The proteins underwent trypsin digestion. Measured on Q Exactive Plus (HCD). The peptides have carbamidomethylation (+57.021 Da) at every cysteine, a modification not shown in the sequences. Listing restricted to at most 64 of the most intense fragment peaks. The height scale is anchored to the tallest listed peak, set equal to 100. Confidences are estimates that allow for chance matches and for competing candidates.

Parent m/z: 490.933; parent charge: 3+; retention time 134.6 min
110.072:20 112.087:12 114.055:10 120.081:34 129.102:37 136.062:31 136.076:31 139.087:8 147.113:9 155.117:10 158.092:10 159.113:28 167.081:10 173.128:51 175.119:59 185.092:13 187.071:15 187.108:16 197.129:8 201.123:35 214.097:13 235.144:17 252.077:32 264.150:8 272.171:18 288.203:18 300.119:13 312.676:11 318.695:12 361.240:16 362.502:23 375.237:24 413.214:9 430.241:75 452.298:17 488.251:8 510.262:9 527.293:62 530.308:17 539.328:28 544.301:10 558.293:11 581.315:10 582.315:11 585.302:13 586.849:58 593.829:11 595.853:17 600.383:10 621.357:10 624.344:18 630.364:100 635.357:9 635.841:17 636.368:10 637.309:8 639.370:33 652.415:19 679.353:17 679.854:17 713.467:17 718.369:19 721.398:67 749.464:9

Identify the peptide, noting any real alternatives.
LSLLRS(ph)PPPPSAR
P(correct): 0.99

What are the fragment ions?
630.364 (y12-H3PO4²⁺), 430.241 (y4), 721.398 (y7), 527.293 (y5), 175.119 (y1), 586.849 (y11-H3PO4²⁺), 173.128 (a2), 201.123 (b2), 375.237 (b7-H3PO4²⁺), 652.415 (b6-H3PO4), 624.344 (y6), 679.854 (y12²⁺ isotope), 679.353 (y12²⁺), 530.308 (y10-H3PO4²⁺), 635.841 (y11²⁺), 185.092 (internal PS), 112.087 (imm. R-NH3), 312.676 (y6²⁺), 167.081 (internal PS-H2O), 158.092 (y1-NH3), 749.464 (b7-H3PO4), 510.262 (y5-NH3), 413.214 (y4-NH3), 264.150 (y5²⁺)

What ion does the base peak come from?
The ion at m/z 630.364 is y12-H3PO4²⁺, corresponding to the last 12 residues (SLLRSPPPPSAR), charge 2+ after loss of phosphoric acid.

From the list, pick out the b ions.
b2.

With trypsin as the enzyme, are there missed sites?
1 missed: after R5.